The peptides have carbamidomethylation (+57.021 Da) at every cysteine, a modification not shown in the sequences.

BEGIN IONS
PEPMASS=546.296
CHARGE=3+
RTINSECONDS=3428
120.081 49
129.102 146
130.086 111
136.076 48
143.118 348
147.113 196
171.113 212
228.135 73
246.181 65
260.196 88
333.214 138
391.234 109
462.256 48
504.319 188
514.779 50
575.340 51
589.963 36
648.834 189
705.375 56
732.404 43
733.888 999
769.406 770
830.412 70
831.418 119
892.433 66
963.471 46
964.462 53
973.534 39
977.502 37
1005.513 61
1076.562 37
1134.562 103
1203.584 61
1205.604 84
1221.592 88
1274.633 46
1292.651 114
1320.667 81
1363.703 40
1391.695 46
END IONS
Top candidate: VAGIYRELCLESVK
ID confidence: 99%
Modifications: only the fixed ones
Formula: C72H121N19O22S
Calculated mass: 1635.8654 Da
Matched intensity: 69%
Protein: Breast cancer metastasis-suppressor 1-like protein (BRMS1L, Q5PSV4)
Residues: 119-132
Precursor neutral mass: 1635.866 Da
Residues the ladder does not order: Y5-R6, E7-C9
Fragment assignments:
ion	m/z
y1-H2O	129.102
y1-NH3	130.086
immonium Y	136.076
a2	143.118
y1	147.113
b2	171.113
b3	228.135
y2	246.181
y3	333.214
y4	462.256
y5	575.340
y10^2	648.834
y11^2	705.375
y12^2	733.888
y13^2	769.406
y8	977.502
a12	1363.703
b12	1391.695

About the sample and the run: Derived from Homo sapiens. Sample conditions: strain: U2OS; treatment: untreated; time: 0 h; extract: His10-SUMO-2 conjugate purification (denaturing). Peptides were generated by digestion with trypsin. The method of fragmentation was HCD.